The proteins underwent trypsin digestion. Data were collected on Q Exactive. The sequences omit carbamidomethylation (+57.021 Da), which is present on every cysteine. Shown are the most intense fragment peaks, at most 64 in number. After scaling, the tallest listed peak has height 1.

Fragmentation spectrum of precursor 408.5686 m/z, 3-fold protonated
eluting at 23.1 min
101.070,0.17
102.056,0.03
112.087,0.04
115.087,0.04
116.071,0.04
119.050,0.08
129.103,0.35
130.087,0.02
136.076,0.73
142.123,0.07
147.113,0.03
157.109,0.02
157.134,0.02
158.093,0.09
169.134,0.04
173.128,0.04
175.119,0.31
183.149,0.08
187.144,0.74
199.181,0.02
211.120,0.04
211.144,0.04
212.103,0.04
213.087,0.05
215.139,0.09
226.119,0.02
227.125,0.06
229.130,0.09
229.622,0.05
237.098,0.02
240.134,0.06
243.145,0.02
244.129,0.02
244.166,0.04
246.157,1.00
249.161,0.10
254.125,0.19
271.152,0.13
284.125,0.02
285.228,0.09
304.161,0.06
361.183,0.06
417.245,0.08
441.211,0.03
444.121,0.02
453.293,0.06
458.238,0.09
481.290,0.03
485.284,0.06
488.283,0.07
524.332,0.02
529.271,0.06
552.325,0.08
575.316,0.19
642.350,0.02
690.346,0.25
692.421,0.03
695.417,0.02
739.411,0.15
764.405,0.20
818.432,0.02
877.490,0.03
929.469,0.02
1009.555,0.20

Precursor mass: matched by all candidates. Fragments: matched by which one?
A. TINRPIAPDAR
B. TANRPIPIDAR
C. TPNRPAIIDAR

Final answer: A, TINRPIAPDAR. The number of matched b and y ions is 12 for A, 3 for B and 3 for C.

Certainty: 99%
Interpreted peaks: y2 = 246.157 | a2 = 187.144 | y1 = 175.119 | y9 = 1009.555 | y7 = 739.411 | internal NR = 271.152 | y2-NH3 = 229.130 | y4 = 458.238 | b2 = 215.139 | y1-NH3 = 158.093 | internal PI-CO = 183.149 | y5 = 529.271 | b4 = 485.284 | y3 = 361.183 | internal PD = 213.087 | y4 2+ = 229.622 | imm R-NH3 = 112.087 | internal PI = 211.144 | internal INRP = 481.290 | y4-NH3 = 441.211 | b4 2+ = 243.145 | y1-H2O = 157.109 | internal APD = 284.125 | b6 = 695.417
Likely also present: YIEKDSALER, 3+, precursor 408.55. Ions: y2 = 304.161 | y3 = 417.245 | y4 = 488.283 | y5 = 575.316 | y6 = 690.346